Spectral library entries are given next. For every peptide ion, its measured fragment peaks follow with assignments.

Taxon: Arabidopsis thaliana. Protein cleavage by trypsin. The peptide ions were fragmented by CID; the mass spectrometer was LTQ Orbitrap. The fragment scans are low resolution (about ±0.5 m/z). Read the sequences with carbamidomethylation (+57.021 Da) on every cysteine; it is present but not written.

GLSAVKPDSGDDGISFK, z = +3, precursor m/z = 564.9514
272.20[7]; 338.26[8]; 381.29[7] <y(3)>; 385.34[9]; 387.33[8]; 472.35[13]; 496.42[8]; 502.42[27]; 505.48[6] <b(11)-H2O^2>; 546.37[17] <y(16)^3>
547.36[7]; 548.48[6]; 549.57[6]; 551.57[8] <y(5)>; 552.85[39]; 553.56[6]; 554.69[11]; 555.65[100]; 556.63[16]; 558.36[7]
585.98[7]; 624.27[8]; 633.44[14] <y(12)^2>; 638.24[16]; 647.66[8]; 666.63[14] <y(6)>; 672.57[9]; 675.35[6]; 682.89[35] <y(13)^2>; 718.40[12] <y(14)^2>
722.53[7]; 723.47[7]; 743.42[16]; 744.53[7]; 752.56[9]; 761.95[70] <y(15)^2>; 795.50[17]; 812.37[7]; 838.33[9]; 943.69[9]
Confidence: very strong